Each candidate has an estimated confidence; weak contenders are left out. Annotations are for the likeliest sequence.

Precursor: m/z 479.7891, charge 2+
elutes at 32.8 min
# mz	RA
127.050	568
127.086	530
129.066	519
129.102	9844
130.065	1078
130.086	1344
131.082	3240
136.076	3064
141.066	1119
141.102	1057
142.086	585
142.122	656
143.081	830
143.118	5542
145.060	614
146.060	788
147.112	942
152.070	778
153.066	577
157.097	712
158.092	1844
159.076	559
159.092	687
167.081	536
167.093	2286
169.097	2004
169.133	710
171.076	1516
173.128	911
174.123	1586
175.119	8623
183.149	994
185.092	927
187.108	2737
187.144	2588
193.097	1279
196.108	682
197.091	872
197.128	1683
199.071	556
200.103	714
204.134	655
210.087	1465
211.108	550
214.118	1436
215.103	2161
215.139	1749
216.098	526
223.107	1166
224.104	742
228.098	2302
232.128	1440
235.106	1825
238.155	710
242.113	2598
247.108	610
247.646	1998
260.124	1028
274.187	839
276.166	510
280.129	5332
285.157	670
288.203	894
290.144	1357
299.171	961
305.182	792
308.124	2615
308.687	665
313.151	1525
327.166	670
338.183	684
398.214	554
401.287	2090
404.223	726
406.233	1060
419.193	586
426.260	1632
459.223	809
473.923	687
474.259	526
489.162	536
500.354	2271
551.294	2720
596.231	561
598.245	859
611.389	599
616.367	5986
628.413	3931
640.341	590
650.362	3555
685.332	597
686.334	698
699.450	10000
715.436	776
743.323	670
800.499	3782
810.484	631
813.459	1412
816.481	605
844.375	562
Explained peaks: 175.119 y1 +R, 288.203 y2 +I, 401.287 y3 +L, 500.354 y4 +V, 628.413 y5 +Q, 699.450 y6 +A, 800.499 y7 +T, 159.076 b1 +(+57.02)-T, 260.124 b2 +T, 459.223 b4 +AQ, 158.092 y1-NH3, 611.389 y5-NH3, 242.113 b2-H2O, 313.151 b3-H2O, 131.082 a1, 232.128 a2, 299.171 int(AQV)
Candidate: (+57.02)-TTAQVLIR
Conf.: very likely
Competing matches: nothing close
Formula: C41H75N13O13
Monoisotopic mass: 957.5607 Da
Explained intensity: 29%
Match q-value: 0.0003
Precursor neutral mass: 957.564 Da
Stretches of unproven order: none

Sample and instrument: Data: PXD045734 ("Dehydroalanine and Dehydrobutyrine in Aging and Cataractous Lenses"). The sample under study is from Homo sapiens. Lens regions homogenized and split into water-soluble, urea-soluble and urea-insoluble fractions; reduced, alkylated, trypsin-digested, STAGE-tip cleaned; nanoLC C18 90-min gradient, Q Exactive Plus, data-dependent HCD MS/MS. Sample conditions: material: lens fiber cells; extract: urea-insoluble fraction; lens region: inner nucleus. Protein cleavage by trypsin. Precursor fragmentation: HCD.